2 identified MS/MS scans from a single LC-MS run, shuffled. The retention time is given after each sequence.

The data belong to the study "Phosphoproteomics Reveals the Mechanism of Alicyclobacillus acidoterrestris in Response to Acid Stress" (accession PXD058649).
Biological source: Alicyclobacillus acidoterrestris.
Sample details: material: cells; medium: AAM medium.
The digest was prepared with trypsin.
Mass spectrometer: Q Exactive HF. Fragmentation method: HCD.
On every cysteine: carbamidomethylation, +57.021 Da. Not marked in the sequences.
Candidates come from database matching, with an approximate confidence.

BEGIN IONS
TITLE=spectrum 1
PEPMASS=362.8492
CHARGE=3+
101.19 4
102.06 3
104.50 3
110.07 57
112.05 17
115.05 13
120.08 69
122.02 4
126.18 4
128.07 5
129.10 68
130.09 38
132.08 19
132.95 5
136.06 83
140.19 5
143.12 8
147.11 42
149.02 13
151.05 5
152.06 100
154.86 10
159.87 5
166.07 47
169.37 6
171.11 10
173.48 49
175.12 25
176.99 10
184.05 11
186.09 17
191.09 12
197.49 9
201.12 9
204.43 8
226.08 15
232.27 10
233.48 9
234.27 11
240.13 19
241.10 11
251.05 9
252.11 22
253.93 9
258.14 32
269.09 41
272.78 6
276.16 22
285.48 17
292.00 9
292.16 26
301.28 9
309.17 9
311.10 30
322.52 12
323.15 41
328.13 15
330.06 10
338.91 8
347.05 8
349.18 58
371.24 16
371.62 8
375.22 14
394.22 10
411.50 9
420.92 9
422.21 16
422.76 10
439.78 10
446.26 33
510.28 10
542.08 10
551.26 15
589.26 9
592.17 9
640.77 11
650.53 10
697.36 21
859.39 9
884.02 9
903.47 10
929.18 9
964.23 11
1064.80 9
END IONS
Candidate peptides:
1. NQFGGHAVEK, probability 99%
Matched peaks:
102.06  immonium E
110.07  immonium H
120.08  immonium F
129.10  y1-H2O
130.09  y1-NH3
147.11  y1
226.08  b2-NH3
252.11  GGH internal
258.14  y2-H2O
276.16  y2
292.16  y5 2+
323.15  GGHA internal
349.18  y7 2+
375.22  y3
446.26  y4
697.36  y7
RT: 14.0 min

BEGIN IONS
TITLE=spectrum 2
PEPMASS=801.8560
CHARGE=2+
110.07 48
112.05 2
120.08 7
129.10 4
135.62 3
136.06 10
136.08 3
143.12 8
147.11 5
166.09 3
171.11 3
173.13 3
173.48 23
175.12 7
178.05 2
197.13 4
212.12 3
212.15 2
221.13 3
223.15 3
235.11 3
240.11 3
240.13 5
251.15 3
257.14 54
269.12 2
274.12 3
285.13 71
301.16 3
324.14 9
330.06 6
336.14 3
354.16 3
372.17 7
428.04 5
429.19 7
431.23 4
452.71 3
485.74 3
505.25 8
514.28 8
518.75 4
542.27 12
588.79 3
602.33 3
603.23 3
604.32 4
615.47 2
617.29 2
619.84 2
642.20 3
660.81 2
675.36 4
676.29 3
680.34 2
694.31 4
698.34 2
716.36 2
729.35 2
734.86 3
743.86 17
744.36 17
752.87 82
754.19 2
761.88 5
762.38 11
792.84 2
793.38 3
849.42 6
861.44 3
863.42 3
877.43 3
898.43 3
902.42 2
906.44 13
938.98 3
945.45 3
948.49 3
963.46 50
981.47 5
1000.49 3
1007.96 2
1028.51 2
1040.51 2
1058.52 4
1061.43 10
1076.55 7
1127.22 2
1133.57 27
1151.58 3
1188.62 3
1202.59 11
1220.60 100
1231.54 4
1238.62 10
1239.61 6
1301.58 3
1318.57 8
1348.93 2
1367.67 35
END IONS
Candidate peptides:
1. HFSGIGGSSAVGFGS[+79.9663]R, probability 99%
Matched peaks:
110.07  immonium H
120.08  immonium F
143.12  GI-CO internal
171.11  GI internal
175.12  y1
235.11  FS internal
257.14  a2
285.13  b2
301.16  y3-H3PO4
354.16  b3-H2O
372.17  b3
429.19  b4
505.25  y5-H3PO4
514.28  a5
542.27  b5
603.23  y5
604.32  y6-H3PO4
675.36  y7-H3PO4
752.87  precursor-H3PO4 2+
762.38  y8-H3PO4
792.84  precursor-H2O 2+
849.42  y9-H3PO4
906.44  y10-H3PO4
963.46  y11-H3PO4
1000.49  b11
1061.43  y11
1076.55  y12-H3PO4
1133.57  y13-H3PO4
1220.60  y14-H3PO4
1231.54  y13
1318.57  y14
1367.67  y15-H3PO4
RT: 36.4 min